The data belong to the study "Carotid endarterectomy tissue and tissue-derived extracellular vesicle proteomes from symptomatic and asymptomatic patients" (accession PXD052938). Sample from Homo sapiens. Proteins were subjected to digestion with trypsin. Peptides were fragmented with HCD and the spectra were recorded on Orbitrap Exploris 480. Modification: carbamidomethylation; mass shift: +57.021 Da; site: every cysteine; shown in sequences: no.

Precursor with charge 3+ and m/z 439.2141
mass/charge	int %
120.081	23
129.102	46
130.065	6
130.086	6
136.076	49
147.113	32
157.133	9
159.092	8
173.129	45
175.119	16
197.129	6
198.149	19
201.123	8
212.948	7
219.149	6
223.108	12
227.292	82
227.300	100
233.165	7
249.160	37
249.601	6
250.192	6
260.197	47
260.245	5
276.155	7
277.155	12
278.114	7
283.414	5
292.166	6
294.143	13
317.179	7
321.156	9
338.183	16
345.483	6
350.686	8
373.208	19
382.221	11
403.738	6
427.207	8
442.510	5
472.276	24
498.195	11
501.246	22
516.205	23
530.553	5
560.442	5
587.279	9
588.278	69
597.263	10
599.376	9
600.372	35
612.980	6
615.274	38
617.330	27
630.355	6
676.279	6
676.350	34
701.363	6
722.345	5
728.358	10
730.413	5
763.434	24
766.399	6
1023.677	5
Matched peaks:
  175.119 y_1
  338.183 y_2
  501.246 y_3
  588.278 y_4
  701.363 y_5
  516.205 b_4
  615.274 b_5
  728.358 b_6
  321.156 y_2-NH3
  498.195 b_4-H2O
  249.601 b_4-H2O^2+
  597.263 b_5-H2O
  587.279 a_5
  136.076 imm Y
Call: EDRDVLSYYR - near certain, 99%
PTMs: none
Formula: C57H86N16O20
Theoretical neutral mass: 1314.6204 Da
Precursor error: +0.0 ppm
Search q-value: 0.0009
From protein: Inositol 1,4,5-trisphosphate-gated calcium channel ITPR1 (ITPR1, Q14643)
Residues: 726-735
Protein's organism: Homo sapiens
Order not shown by the fragments: E1-D4